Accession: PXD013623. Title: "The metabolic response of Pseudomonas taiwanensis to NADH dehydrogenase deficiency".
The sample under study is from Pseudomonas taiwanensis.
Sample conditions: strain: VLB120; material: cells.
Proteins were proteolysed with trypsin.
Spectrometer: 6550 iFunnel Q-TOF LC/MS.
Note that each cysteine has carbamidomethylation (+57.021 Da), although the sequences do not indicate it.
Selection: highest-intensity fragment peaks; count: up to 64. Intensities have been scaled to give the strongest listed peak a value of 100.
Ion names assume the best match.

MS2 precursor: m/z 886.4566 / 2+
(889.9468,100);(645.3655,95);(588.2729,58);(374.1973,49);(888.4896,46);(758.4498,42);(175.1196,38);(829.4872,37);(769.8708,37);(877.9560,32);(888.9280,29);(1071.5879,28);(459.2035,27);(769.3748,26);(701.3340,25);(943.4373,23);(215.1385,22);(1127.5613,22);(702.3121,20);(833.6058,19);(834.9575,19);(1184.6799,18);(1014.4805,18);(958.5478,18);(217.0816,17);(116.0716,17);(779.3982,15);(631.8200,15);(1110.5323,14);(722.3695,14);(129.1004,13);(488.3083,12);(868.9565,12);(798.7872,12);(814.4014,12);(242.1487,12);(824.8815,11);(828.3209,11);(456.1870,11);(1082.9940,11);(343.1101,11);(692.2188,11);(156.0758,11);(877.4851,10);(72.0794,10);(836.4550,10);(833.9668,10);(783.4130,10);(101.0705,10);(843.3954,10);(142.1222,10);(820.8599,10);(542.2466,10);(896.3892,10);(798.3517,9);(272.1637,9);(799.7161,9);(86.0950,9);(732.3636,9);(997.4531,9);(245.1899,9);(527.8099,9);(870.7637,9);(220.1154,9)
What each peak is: 86.10 is L/I immonium; 101.07 is Q immonium; 175.12 is y1; 215.14 is b2; 242.15 is int. AIG; 459.20 is b4; 645.37 is y6; 701.33 is b6; 758.45 is y7; 779.40 is y14++; 798.35 is b7-NH3; 829.49 is y8; 877.96 is prec-NH3++; 943.44 is b8; 997.45 is b9-NH3; 1014.48 is b9; 1071.59 is y10; 1110.53 is b10-NH3; 1127.56 is b10; 1184.68 is y11
Peptide call: ITDEELNQAIGTIAQR
Match confidence: 99%
Modified residues: none
Intensity explained: 39%
Protein's organism: Pseudomonas taiwanensis
Observed mass: 1770.899 Da